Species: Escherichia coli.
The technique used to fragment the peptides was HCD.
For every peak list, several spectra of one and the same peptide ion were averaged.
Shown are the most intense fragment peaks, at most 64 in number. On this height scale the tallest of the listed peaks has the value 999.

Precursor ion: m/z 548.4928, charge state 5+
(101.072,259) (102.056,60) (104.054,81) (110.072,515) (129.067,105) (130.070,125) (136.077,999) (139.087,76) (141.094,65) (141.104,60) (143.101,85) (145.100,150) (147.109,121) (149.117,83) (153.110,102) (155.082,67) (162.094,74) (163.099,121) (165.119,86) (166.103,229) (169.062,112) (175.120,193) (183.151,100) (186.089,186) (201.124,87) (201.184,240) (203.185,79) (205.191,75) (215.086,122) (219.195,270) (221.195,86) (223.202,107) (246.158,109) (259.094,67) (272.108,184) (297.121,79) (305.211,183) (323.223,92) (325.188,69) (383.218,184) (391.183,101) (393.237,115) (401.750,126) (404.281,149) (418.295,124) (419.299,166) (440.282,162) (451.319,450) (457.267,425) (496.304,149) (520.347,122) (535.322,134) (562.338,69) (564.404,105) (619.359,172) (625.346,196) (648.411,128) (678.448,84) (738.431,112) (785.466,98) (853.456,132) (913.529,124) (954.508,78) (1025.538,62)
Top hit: (itraq8)-VMIHQPLGGYQGQATDIEIHAR [very strong, 99%]
Calculated monoisotopic mass: 2737.4277 Da
Backbone bonds with an ion: 16 of 21
Source protein: ATP-dependent Clp protease proteolytic subunit (clpP, P0A6G7)
Residues: 133-154
Organism: Escherichia coli
Stretches of unproven order: P6-L7, Y10-Q13
Interpreted peaks:
(101.072,259)(immonium Q) (102.056,60)(immonium E) (104.054,81)(immonium M) (110.072,515)(immonium H) (129.067,105)(?) (130.070,125)(?) (136.077,999)(immonium Y) (139.087,76)(?) (141.094,65)(?) (141.104,60)(?) (143.101,85)(?) (145.100,150)(?) (147.109,121)(?) (149.117,83)(?) (153.110,102)(?) (155.082,67)(?) (162.094,74)(?) (163.099,121)(?) (165.119,86)(?) (166.103,229)(y4+++) (169.062,112)(?) (175.120,193)(y1) (183.151,100)(?) (186.089,186)(int(QG)) (201.124,87)(?) (201.184,240)(?) (203.185,79)(?) (205.191,75)(?) (215.086,122)(?) (219.195,270)(?) (221.195,86)(?) (223.202,107)(?) (246.158,109)(y2) (259.094,67)(?) (272.108,184)(?) (297.121,79)(?) (305.211,183)(cleaved tag) (323.223,92)(?) (325.188,69)(int(PLGG)) (383.218,184)(y3) (391.183,101)(?) (393.237,115)(b4++) (401.750,126)(?) (404.281,149)(b1) (418.295,124)(?) (419.299,166)(?) (440.282,162)(?) (451.319,450)(?) (457.267,425)(b5++) (496.304,149)(y4) (520.347,122)(?) (535.322,134)(b2) (562.338,69)(b7++) (564.404,105)(?) (619.359,172)(b9++) (625.346,196)(y5) (648.411,128)(b3) (678.448,84)(?) (738.431,112)(y6) (785.466,98)(b4) (853.456,132)(y7) (913.529,124)(b5) (954.508,78)(y8) (1025.538,62)(y9)